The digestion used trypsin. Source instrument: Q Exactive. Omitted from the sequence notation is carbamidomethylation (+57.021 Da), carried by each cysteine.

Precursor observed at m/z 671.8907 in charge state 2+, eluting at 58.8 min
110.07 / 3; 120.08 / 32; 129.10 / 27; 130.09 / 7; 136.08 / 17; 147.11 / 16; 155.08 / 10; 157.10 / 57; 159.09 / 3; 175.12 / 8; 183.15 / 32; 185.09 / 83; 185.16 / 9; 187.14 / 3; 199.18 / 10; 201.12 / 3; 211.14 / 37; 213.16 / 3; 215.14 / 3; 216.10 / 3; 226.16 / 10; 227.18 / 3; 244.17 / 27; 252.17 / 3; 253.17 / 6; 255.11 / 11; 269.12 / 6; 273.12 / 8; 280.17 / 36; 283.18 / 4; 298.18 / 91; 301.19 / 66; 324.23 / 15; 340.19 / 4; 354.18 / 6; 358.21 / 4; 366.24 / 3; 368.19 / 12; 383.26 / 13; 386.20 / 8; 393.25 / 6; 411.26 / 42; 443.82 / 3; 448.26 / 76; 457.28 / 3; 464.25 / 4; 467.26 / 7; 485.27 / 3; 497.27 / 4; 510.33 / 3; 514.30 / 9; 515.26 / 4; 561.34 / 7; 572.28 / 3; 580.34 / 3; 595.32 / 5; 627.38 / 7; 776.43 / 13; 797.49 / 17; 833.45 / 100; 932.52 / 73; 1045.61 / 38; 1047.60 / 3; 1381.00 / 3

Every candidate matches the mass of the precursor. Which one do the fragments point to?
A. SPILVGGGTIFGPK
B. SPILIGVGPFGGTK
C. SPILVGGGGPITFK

Answer: A, SPILVGGGTIFGPK. The b and y ions that match come to 13 for A, 6 for B and 9 for C.

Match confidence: very high
Peak assignments: 120.08 is immonium F | 129.10 is y1-H2O | 130.09 is y1-NH3 | 147.11 is y1 | 155.08 is int. GP | 157.10 is a2 | 183.15 is int. PI-CO | 185.09 is b2 | 185.16 is int. LV-CO | 187.14 is int. TI-CO | 199.18 is int. IL-CO | 211.14 is int. PI | 213.16 is int. LV | 215.14 is int. TI | 216.10 is int. GGT | 226.16 is y2-H2O | 227.18 is int. IL | 244.17 is y2 | 273.12 is int. GGGT | 280.17 is b3-H2O | 283.18 is y3-H2O | 298.18 is b3 | 301.19 is y3 | 324.23 is int. PIL | 383.26 is a4 | 393.25 is b4-H2O | 411.26 is b4 | 448.26 is y4 | 510.33 is b5 | 514.30 is y11-H2O++ | 561.34 is y5 | 776.43 is y8 | 833.45 is y9 | 932.52 is y10 | 1045.61 is y11